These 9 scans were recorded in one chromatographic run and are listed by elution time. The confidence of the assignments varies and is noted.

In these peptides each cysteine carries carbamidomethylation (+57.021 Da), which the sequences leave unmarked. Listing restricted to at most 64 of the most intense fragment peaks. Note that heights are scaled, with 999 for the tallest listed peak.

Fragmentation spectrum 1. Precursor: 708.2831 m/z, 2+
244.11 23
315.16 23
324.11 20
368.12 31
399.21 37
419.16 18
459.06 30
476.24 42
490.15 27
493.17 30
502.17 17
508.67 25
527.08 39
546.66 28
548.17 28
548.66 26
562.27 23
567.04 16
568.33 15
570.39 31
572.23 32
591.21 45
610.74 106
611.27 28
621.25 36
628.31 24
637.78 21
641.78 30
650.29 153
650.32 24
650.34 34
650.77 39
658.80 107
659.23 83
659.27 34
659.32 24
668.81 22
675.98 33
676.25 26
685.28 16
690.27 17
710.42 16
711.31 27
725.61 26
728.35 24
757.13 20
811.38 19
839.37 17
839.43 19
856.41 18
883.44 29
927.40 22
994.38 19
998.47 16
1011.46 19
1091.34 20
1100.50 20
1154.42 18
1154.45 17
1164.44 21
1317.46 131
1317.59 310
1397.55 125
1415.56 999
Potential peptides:
1. SSNEATS[+79.9663]PYHSR: weak, 50%
2. SSNEAT[+79.9663]SPYHSR: very weak, 35%
Localization is not certain.
Explained peaks (first sequence): 399.21 (y3 +HSR), 562.27 (y4 +Y), 659.32 (y5 +P), 621.25 (y10 2+), 1154.42 (b10), 728.35 (y6-H3PO4), 572.23 (b6-H2O), 659.27 (b7-H3PO4), 1415.56 (precursor)

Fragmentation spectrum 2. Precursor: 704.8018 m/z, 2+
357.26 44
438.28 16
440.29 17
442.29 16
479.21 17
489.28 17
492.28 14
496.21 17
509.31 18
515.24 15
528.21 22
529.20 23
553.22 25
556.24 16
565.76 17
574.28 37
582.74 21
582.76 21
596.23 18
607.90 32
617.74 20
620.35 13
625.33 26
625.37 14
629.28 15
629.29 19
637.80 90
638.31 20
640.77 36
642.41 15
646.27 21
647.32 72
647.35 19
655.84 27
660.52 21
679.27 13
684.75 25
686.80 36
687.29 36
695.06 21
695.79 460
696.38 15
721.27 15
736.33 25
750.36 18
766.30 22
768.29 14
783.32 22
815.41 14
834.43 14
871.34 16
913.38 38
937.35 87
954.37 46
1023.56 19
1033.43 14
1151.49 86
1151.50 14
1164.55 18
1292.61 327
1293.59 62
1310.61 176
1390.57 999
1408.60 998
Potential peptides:
1. QETHCQST[+79.9663]PLK: very strong, 98%
Chemical formula: C54H90N17O23PS | Monoisotopic mass: 1407.5854 Da | Precursor mass error: +2.6 ppm | Matched intensity: 41% | Cleavages seen: 5 of 10
Explained peaks: 357.26 (y3 +PLK), 913.38 (y7), 1151.49 (y9 +TH), 640.77 (y10 2+ +E), 496.21 (b4), 871.34 (b7 +CQS), 440.29 (y4-H3PO4), 736.33 (y6-NH3), 815.41 (y7-H3PO4), 1033.43 (y8-NH3), 766.30 (b6-H2O), 954.37 (b8-H3PO4), 582.76 (b10-H3PO4 2+), 695.79 (precursor-H2O 2+), 1408.60 (precursor)

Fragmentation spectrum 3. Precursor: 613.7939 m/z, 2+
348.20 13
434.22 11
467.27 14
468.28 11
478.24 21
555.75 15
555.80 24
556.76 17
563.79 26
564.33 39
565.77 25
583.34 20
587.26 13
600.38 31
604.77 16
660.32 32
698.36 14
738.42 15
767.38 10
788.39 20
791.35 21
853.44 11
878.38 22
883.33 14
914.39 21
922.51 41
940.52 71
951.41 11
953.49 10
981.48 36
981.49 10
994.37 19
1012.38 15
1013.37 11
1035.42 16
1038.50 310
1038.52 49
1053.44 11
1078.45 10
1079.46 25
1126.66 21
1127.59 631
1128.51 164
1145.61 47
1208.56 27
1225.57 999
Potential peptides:
1. STPSSS[+79.9663]PSLRK: strong, 85%
Chemical formula: C47H84N15O21P | Monoisotopic mass: 1225.5704 Da | Precursor mass error: +2.3 ppm | Matched intensity: 14% | Cleavages seen: 3 of 10
Explained peaks: 600.38 (y5), 767.38 (y6 +S[+79.9663]), 1038.50 (y9 +PSS), 940.52 (y9-H3PO4)

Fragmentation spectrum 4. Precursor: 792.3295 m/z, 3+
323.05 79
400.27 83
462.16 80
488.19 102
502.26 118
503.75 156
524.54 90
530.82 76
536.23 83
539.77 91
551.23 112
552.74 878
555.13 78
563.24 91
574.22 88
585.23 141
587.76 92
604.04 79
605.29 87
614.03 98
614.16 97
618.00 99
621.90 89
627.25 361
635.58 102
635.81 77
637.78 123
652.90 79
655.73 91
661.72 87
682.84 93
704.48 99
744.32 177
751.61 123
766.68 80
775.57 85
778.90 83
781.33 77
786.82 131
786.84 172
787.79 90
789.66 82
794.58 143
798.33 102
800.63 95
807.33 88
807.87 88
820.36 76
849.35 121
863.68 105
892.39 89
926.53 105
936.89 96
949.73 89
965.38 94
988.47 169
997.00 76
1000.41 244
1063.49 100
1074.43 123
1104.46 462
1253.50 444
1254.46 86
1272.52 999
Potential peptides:
1. EVM[+15.9949]ESAVGNSSGSGQNEES[+79.9663]PRK: weak, 50%
Explained peaks: 400.27 (y3 +PRK), 807.33 (y15 2+), 892.39 (y17 2+ +AV), 1000.41 (y19 2+ +ES), 798.33 (y15-H2O 2+), 807.87 (y16-H3PO4 2+), 574.22 (b5-H2O), 744.32 (b7-H2O)

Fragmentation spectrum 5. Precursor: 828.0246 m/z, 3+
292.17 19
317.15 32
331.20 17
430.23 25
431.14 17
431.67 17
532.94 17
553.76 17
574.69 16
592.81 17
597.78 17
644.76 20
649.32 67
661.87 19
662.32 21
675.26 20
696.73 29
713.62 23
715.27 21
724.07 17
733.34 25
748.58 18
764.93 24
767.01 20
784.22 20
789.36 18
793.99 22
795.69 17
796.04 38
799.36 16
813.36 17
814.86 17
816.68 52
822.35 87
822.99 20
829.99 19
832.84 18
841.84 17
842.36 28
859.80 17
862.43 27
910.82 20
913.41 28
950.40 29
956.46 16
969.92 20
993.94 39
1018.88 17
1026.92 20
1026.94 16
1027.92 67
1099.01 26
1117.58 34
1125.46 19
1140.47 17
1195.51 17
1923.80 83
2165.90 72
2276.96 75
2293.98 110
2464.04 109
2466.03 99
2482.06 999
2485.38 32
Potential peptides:
1. STQIENQHQGAQDTSDLMS[+79.9663]PSK: moderate, 80%
2. STQIENQHQGAQDTS[+79.9663]DLMSPSK: very weak, 5%
Localization is not certain.
Explained peaks (first sequence): 331.20 (y3 +PSK), 644.76 (y11 2+), 1923.80 (y17), 1026.92 (y18 2+ +E), 2165.90 (y19 +I), 2293.98 (y20 +Q), 317.15 (b3 +STQ), 430.23 (b4 +I), 597.78 (b11 2+), 813.36 (b15 2+), 832.84 (y15-NH3 2+), 913.41 (y17-H3PO4 2+), 2276.96 (y20-NH3), 822.35 (precursor-NH3 3+), 2482.06 (precursor)

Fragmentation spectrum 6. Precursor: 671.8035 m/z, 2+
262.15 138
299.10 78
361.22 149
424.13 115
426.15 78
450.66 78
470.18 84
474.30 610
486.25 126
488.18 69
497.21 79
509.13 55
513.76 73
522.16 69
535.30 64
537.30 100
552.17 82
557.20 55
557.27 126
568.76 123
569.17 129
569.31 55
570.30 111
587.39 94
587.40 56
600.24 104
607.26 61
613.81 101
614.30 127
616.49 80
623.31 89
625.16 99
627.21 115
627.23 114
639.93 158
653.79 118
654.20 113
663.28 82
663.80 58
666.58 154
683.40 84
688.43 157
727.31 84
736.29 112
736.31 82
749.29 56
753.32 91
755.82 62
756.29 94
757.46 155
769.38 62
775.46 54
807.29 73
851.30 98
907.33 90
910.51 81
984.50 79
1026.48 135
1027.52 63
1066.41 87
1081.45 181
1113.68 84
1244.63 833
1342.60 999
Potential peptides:
1. DGGSGNS[+79.9663]TIIVSR: strong, 95%
Chemical formula: C50H88N17O24P | Monoisotopic mass: 1341.5926 Da | Precursor mass error: -0.1 ppm | Matched intensity: 39% | Cleavages seen: 8 of 12
Explained peaks: 262.15 (y2 +SR), 361.22 (y3 +V), 474.30 (y4 +I), 587.39 (y5 +I), 688.43 (y6 +T), 1026.48 (y9 +GNS[+79.9663]), 513.76 (y9 2+), 557.27 (y10 2+ +S), 488.18 (b6), 1081.45 (b11), 757.46 (y7-H3PO4), 299.10 (b4-H2O), 557.20 (b7-H3PO4), 851.30 (b9-H2O), 663.28 (precursor-NH3 2+), 1342.60 (precursor)

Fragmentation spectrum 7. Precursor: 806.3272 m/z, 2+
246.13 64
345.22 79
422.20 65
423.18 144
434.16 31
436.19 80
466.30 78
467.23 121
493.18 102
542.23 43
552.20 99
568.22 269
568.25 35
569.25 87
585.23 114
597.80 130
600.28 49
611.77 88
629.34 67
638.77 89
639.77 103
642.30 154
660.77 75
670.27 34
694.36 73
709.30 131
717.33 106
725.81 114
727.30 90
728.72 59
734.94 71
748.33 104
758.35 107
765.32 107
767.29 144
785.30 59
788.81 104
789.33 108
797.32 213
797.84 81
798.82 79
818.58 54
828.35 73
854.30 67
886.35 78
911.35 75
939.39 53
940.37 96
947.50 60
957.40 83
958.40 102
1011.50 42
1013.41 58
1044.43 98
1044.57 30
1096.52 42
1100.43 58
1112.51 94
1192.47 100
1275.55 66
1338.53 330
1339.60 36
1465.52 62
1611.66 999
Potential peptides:
1. CIFM[+15.9949]SETQSS[+79.9663]PTK: strong, 90%
2. CIFM[+15.9949]SETQS[+79.9663]SPTK: very weak, 5%
Localization is not certain.
Chemical formula: C63H103N16O27PS2 | Monoisotopic mass: 1610.6358 Da | Precursor mass error: +2.5 ppm | Matched intensity: 28% | Cleavages seen: 9 of 12
Explained peaks (first sequence): 345.22 (y3 +PTK), 727.30 (y6 +QSS[+79.9663]), 828.35 (y7 +T), 957.40 (y8 +E), 1044.43 (y9 +S), 1338.53 (y11 +FM[+15.9949]), 568.22 (b4), 1013.41 (b8), 1100.43 (b9 +S), 1465.52 (b12 +S[+79.9663]PT), 629.34 (y6-H3PO4), 709.30 (y6-H2O), 939.39 (y8-H2O), 940.37 (y8-NH3), 660.77 (y11-H2O 2+), 246.13 (a2), 797.32 (precursor-H2O 2+)

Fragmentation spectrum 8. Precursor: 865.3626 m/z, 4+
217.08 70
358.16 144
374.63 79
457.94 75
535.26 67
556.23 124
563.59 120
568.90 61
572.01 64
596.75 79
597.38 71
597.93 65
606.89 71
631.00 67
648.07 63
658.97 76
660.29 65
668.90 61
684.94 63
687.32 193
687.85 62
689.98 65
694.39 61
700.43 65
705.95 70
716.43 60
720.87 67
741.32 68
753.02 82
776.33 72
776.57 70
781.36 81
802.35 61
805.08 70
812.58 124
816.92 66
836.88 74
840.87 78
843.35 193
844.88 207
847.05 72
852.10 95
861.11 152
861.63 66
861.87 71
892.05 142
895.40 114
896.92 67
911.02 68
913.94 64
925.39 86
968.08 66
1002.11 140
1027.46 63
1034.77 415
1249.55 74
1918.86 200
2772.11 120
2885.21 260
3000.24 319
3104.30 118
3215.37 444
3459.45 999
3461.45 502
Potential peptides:
1. DELTDLDQS[+79.9663]NVTEETPEGEEHHPVADTENK: weak, 55%
2. DELTDLDQSNVT[+79.9663]EETPEGEEHHPVADTENK: very weak, 25%
Localization is not certain.
Explained peaks (first sequence): 844.88 (y15 2+), 563.59 (y15 3+), 895.40 (y16 2+ +T), 1918.86 (y17 +E), 2772.11 (y24), 2885.21 (y25 +L), 3000.24 (y26 +D), 358.16 (b3 +DEL), 687.32 (b6 +TDL), 802.35 (b7 +D), 660.29 (y6-NH3), 556.23 (b5-H2O), 217.08 (a2), 840.87 (precursor-H3PO4 4+), 861.11 (precursor-NH3 4+)

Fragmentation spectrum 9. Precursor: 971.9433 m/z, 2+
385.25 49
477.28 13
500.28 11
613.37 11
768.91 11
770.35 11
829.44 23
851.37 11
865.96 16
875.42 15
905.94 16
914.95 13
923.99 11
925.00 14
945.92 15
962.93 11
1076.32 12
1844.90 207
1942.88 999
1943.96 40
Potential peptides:
1. TQLS[+79.9663]QGRSS[+79.9663]PQLDPLR: weak, 40%
2. T[+79.9663]QLSQGRSS[+79.9663]PQLDPLR: very weak, 25%
3. TQLS[+79.9663]QGRS[+79.9663]SPQLDPLR: very weak, 10%
4. TQLSQGRS[+79.9663]S[+79.9663]PQLDPLR: very weak, 5%
Localization is not certain.
Explained peaks (first sequence): 385.25 (y3 +PLR), 500.28 (y4 +D), 613.37 (y5 +L), 851.37 (b7), 962.93 (precursor-H2O 2+), 1942.88 (precursor)

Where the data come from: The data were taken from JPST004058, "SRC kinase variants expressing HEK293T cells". Taxonomy: Homo sapiens. HEK293T cells expressing GFP-fused SRC kinase domain variants were compared with GFP-only control cells. Phosphopeptides were enriched and analysed by phosphoproteomics to study the effects of the variants. Conditions of this sample: strain: HEK293T; material: cell lysate; extract: TiO2 phosphopeptide enrichment; genotype: GFP only (control). Protease used: trypsin.